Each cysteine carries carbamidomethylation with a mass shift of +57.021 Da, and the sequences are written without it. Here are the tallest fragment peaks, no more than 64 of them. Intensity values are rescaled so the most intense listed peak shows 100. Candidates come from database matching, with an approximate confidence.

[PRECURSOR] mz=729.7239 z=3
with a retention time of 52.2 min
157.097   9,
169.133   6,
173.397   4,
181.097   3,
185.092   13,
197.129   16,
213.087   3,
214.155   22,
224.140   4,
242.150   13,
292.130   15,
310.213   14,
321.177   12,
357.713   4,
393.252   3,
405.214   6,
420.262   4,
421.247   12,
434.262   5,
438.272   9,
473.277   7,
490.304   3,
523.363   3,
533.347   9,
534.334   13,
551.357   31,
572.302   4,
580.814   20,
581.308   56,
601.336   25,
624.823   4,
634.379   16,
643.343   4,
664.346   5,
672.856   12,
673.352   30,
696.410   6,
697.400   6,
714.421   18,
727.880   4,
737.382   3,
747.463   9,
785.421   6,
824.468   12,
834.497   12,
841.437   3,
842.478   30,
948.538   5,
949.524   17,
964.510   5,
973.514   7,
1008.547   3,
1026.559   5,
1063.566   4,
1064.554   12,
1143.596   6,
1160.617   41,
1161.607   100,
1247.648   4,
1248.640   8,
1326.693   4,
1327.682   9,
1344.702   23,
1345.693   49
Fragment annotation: int. PS-CO (157.097); int. PV-CO (169.133); int. PS (185.092); int. PV (197.129); int. PD (213.087); a(2) (214.155); b(2)-H2O (224.140); b(2) (242.150); int. YQ (292.130); int. LPV (310.213); y(3) (321.177); int. IYQ (405.214); b(4)-H2O (420.262); b(4)-NH3 (421.247); y(4) (434.262); b(4) (438.272); int. PVIY (473.277); a(5) (523.363); b(5)-H2O (533.347); b(5)-NH3 (534.334); b(5) (551.357); y(11)-H2O++ (572.302); y(11)++ (581.308); int. PVIYQ (601.336); y(12)++ (624.823); y(6) (634.379); y(13)-H2O++ (664.346); y(13)++ (673.352); b(6)-H2O (696.410); b(6)-NH3 (697.400); b(6) (714.421); y(14)++ (737.382); y(7) (747.463); b(7)-H2O (824.468); y(8) (834.497); b(7) (842.478); y(9) (949.524); y(18)-H2O++ (964.510); y(18)++ (973.514); b(9)-H2O (1008.547); b(9) (1026.559); y(10) (1064.554); y(11)-H2O (1143.596); y(11) (1161.607); y(12) (1248.640); y(13)-H2O (1327.682); y(13) (1345.693)
Top hit: QLPVIYQPSPDN[Deamidated]SISLISSK [high]
PTMs: deamidation on N12; Elemental formula: C98H159N23O33; Protein: Periplasmic oligopeptide-binding protein (oppA, A0A0D8FXN5); Position in protein: 586-605; Observed mass: 2186.150 Da; Residues the ladder does not order: Q1-L2, P3-V4, S15-L16, S18-K20

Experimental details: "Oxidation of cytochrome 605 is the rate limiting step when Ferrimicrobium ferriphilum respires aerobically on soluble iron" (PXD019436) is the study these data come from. The sample originates from Ferrimicrobium acidiphilum DSM 19497. Recorded for this sample: run type: fraction series; strain: DSM 19497; material: cells; fraction: basic reverse phase fraction 12. Proteins were digested with trypsin. Which instrument and fragmentation? Orbitrap Fusion and HCD.